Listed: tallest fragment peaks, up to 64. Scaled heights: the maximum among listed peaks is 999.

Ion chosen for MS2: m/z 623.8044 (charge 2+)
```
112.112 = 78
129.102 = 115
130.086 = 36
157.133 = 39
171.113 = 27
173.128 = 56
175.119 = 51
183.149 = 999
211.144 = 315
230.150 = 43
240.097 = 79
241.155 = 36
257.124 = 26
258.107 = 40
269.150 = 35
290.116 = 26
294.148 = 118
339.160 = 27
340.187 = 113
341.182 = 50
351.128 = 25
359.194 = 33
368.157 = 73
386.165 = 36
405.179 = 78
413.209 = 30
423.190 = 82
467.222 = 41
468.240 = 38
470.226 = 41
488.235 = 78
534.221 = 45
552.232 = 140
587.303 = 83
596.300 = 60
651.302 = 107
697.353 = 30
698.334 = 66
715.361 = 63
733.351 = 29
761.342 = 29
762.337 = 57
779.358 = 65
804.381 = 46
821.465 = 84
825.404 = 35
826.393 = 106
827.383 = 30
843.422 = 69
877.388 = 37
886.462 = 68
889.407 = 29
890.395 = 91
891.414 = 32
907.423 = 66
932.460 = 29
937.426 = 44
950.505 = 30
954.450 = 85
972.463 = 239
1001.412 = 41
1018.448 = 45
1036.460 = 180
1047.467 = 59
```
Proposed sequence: [Delta:H(2)C(2)]-ALEQQVEEM[Oxidation]K [0.85]
PTMs: an acetaldehyde adduct on the N-terminus and oxidation on M9 | Mass error: +2.5 ppm | Matched intensity: 72% | Bond coverage: 7 of 9 | Protein's organism: Mus musculus | Measured neutral mass: 1245.594 Da
Marked peaks: [(294.148, "y2"), (423.190, "y3"), (552.232, "y4"), (651.302, "y5"), (779.358, "y6"), (907.423, "y7"), (1036.460, "y8"), (211.144, "b2"), (340.187, "b3"), (468.240, "b4"), (596.300, "b5"), (129.102, "y1-H2O"), (130.086, "y1-NH3"), (230.150, "y2-CH4SO"), (359.194, "y3-CH4SO"), (405.179, "y3-H2O"), (488.235, "y4-CH4SO"), (534.221, "y4-H2O"), (587.303, "y5-CH4SO"), (715.361, "y6-CH4SO"), (761.342, "y6-H2O"), (762.337, "y6-NH3"), (843.422, "y7-CH4SO"), (889.407, "y7-H2O"), (890.395, "y7-NH3"), (972.463, "y8-CH4SO"), (1018.448, "y8-H2O"), (183.149, "a2"), (240.097, "int(EQ-H2O)"), (257.124, "int(QQ)"), (258.107, "int(EQ)"), (368.157, "int(EQQ-H2O)"), (386.165, "int(EQQ)")]

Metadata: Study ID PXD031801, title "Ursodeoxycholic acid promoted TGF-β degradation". Material from Mus musculus was analysed. enzyme=trypsin. Tandem mass spectra were obtained on Orbitrap Fusion Lumos by means of HCD fragmentation.